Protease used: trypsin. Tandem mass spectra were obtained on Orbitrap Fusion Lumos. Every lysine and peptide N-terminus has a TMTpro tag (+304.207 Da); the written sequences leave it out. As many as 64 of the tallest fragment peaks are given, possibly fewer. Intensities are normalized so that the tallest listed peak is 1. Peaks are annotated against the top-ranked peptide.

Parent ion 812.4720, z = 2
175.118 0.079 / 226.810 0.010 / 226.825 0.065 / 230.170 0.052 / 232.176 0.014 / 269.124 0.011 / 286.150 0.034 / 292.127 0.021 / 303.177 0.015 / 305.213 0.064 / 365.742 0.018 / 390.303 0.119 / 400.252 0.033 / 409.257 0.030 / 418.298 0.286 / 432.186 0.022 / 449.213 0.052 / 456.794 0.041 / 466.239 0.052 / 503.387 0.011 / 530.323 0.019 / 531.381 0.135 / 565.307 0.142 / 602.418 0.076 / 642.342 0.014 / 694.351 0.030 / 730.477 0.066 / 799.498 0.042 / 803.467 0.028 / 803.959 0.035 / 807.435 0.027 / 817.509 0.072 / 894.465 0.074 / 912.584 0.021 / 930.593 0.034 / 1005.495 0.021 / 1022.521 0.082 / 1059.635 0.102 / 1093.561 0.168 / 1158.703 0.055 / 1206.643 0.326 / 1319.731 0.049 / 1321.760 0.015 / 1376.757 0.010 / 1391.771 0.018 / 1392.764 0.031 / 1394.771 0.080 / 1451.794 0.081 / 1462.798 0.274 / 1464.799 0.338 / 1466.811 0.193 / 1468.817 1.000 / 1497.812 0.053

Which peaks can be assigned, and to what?
175.118: y1 +R
303.177: y2 +Q
466.239: y3 +Y
565.307: y4 +V
694.351: y5 +E
807.435: y6 +I
894.465: y7 +S
1022.521: y8 +Q
1093.561: y9 +A
1206.643: y10 +L
418.298: b1 +I
531.381: b2 +L
602.418: b3 +A
730.477: b4 +Q
817.509: b5 +S
930.593: b6 +I
1059.635: b7 +E
1158.703: b8 +V
1321.760: b9 +Y
286.150: y2-NH3
449.213: y3-NH3
1005.495: y8-NH3
799.498: b5-H2O
912.584: b6-H2O
390.303: a1
503.387: a2
803.467: precursor-H2O^2+
803.959: precursor-NH3^2+
292.127: internal YQ
305.213: whole tag

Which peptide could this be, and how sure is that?
ILAQSIEVYQR
Conf.: confident, 99%